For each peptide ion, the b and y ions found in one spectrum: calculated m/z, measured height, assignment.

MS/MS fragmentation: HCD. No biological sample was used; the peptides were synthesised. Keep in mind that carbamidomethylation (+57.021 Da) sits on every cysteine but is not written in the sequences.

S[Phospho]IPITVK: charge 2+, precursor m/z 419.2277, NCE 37
- 147.1128: 57.0 [y1]
- 246.1812: 27.0 [y2]
- 279.1865: 72.0 [y5++]
- 281.0897: 1.0 [b2]
- 347.2289: 91.0 [y3]
- 460.3130: 41.0 [y4]
- 557.3657: 100.0 [y5]

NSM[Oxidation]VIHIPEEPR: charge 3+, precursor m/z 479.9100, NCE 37
- 175.1190: 9.0 [y1]
- 202.0822: 3.0 [b2]
- 272.1717: 61.0 [y2]
- 314.1585: 19.0 [y5++]
- 349.1176: 4.0 [b3]
- 401.2143: 11.0 [y3]
- 439.2299: 3.0 [y7++]
- 448.1860: 4.0 [b4]
- 530.2569: 13.0 [y4]
- 627.3097: 100.0 [y5]
- 698.3290: 2.0 [b6]
- 740.3937: 17.0 [y6]
- 877.4526: 16.0 [y7]
- 990.5367: 6.0 [y8]

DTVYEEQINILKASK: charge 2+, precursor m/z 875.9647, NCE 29
- 147.1128: 13.4 [y1]
- 217.0819: 39.0 [b2]
- 234.1448: 31.7 [y2]
- 305.1819: 57.3 [y3]
- 316.1503: 62.2 [b3]
- 433.2769: 52.4 [y4]
- 479.2137: 29.3 [b4]
- 507.8189: 2.4 [y9++]
- 546.3610: 43.9 [y5]
- 572.3402: 8.5 [y10++]
- 608.2562: 20.7 [b5]
- 636.8615: 20.7 [y11++]
- 659.4450: 14.6 [y6]
- 718.3932: 100.0 [y12++]
- 737.2988: 15.9 [b6]
- 767.9274: 45.1 [y13++]
- 773.4880: 65.9 [y7]
- 818.4512: 19.5 [y14++]
- 865.3574: 17.1 [b7]
- 886.5720: 50.0 [y8]
- 978.4415: 17.1 [b8]
- 1014.6306: 47.6 [y9]
- 1092.4844: 7.3 [b9]
- 1143.6732: 70.8 [y10]
- 1205.5685: 17.1 [b10]
- 1272.7158: 74.4 [y11]
- 1318.6525: 4.9 [b11]
- 1435.7792: 54.9 [y12]
- 1517.7845: 7.3 [b13]
- 1534.8475: 3.7 [y13]
- 1604.8167: 2.4 [b14]

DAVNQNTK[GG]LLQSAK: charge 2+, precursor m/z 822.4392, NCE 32
- 147.1128: 32.0 [y1]
- 187.0713: 87.0 [b2]
- 218.1499: 26.0 [y2]
- 286.1397: 50.0 [b3]
- 305.1819: 100.0 [y3]
- 400.1827: 15.0 [b4]
- 433.2405: 70.0 [y4]
- 528.2413: 18.0 [b5]
- 546.3246: 86.0 [y5]
- 622.8515: 9.0 [y10++]
- 659.4086: 86.0 [y6]
- 679.8730: 28.0 [y11++]
- 729.4072: 8.0 [y12++]
- 743.3318: 7.0 [b7]
- 901.5466: 48.0 [y7]
- 1002.5942: 61.0 [y8]
- 1116.6372: 92.0 [y9]
- 1211.6378: 5.0 [b10]
- 1244.6957: 35.0 [y10]
- 1358.7386: 59.0 [y11]

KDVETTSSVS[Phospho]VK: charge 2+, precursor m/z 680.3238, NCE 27
- 147.1128: 97.4 [y1]
- 244.1292: 89.5 [b2]
- 246.1812: 86.9 [y2]
- 343.1976: 89.5 [b3]
- 413.1796: 42.1 [y3]
- 472.2402: 76.3 [b4]
- 573.2878: 50.0 [b5]
- 599.2800: 47.4 [y5]
- 674.3356: 34.2 [b6]
- 686.3121: 34.2 [y6]
- 787.3597: 52.6 [y7]
- 848.3996: 26.3 [b8]
- 888.4074: 76.3 [y8]
- 947.4680: 50.0 [b9]
- 1017.4500: 68.4 [y9]
- 1116.5184: 94.8 [y10]
- 1231.5454: 100.0 [y11]

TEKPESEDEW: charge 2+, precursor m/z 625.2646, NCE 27
- 205.0972: 100.0 [y1]
- 231.0975: 22.0 [b2]
- 334.1397: 6.0 [y2]
- 359.1925: 5.0 [b3]
- 449.1667: 3.0 [y3]
- 458.6984: 13.0 [b8++]
- 523.2197: 7.0 [b9++]
- 585.2878: 11.0 [b5]
- 665.2413: 2.0 [y5]
- 672.3199: 5.0 [b6]
- 801.3625: 14.0 [b7]
- 891.3367: 18.0 [y7]
- 916.3894: 36.0 [b8]
- 1019.4316: 24.0 [y8]
- 1045.4320: 80.0 [b9]
- 1148.4742: 2.0 [y9]

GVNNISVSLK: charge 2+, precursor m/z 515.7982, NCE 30
- 147.1128: 14.0 [y1]
- 157.0972: 33.0 [b2]
- 260.1969: 6.0 [y2]
- 271.1401: 7.0 [b3]
- 347.2289: 35.0 [y3]
- 385.1830: 8.0 [b4]
- 437.7533: 6.0 [y8++]
- 446.2973: 16.0 [y4]
- 498.2671: 9.0 [b5]
- 533.3293: 100.0 [y5]
- 646.4134: 39.0 [y6]
- 760.4564: 32.0 [y7]
- 874.4993: 87.0 [y8]

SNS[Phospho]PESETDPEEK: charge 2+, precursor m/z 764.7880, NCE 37
- 147.1128: 7.0 [y1]
- 202.0822: 13.0 [b2]
- 276.1554: 22.0 [y2]
- 369.0806: 7.0 [b3]
- 405.1980: 4.0 [y3]
- 502.2508: 100.0 [y4]
- 580.7513: 7.0 [y10++]
- 617.2777: 8.0 [y5]
- 718.3254: 12.0 [y6]
- 847.3680: 8.0 [y7]
- 934.4000: 33.0 [y8]
- 1063.4426: 9.0 [y9]
- 1160.4954: 15.0 [y10]